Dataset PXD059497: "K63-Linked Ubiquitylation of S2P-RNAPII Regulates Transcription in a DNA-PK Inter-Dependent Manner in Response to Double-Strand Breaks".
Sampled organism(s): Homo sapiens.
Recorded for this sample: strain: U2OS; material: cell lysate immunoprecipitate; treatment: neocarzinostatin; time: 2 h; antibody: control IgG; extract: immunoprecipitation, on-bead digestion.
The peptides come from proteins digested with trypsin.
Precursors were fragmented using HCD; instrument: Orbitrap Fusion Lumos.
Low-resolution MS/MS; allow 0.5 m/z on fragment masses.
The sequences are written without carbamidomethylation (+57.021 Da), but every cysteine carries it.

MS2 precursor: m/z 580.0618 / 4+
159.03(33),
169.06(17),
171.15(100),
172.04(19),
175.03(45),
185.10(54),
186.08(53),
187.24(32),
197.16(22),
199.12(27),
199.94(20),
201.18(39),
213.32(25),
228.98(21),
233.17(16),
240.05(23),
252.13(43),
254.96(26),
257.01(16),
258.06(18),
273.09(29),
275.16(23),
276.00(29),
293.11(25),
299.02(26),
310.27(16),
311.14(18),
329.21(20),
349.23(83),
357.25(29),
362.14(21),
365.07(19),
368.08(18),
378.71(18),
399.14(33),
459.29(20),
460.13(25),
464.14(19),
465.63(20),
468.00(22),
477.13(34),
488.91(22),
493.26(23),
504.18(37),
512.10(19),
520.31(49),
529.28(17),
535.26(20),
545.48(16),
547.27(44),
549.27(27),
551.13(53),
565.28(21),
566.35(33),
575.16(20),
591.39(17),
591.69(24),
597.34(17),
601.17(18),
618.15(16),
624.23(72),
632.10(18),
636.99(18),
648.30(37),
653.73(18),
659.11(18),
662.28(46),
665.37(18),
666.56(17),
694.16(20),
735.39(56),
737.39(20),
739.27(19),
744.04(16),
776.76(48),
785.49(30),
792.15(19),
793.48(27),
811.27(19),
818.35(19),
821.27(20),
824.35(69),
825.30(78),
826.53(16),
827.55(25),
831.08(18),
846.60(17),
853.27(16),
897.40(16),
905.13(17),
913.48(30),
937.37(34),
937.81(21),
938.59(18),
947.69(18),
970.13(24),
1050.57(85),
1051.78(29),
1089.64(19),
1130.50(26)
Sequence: AVTGYKDPYSGKLISLFQAMK (prob. 0.99)
Calculated mass: 2316.2188 Da
Precursor mass error: -0.3 ppm
Share of listed intensity explained: 26%
Backbone bonds with an ion: 12 of 20
Protein: Plectin (PLEC, Q15149)
Residues: 4147-4167
Measured neutral mass: 2316.218 Da
Labelled peaks: 171.15 b2, 175.03 y3(2+), 311.14 b4-H2O or b6(2+), 329.21 b4, 349.23 y3, 477.13 y4, 624.23 y5, 662.28 y12(2+), 735.39 b7, 737.39 y6, 792.15 y14(2+), 824.35 y7, 913.48 y16(2+), 937.37 y8, 1050.57 y9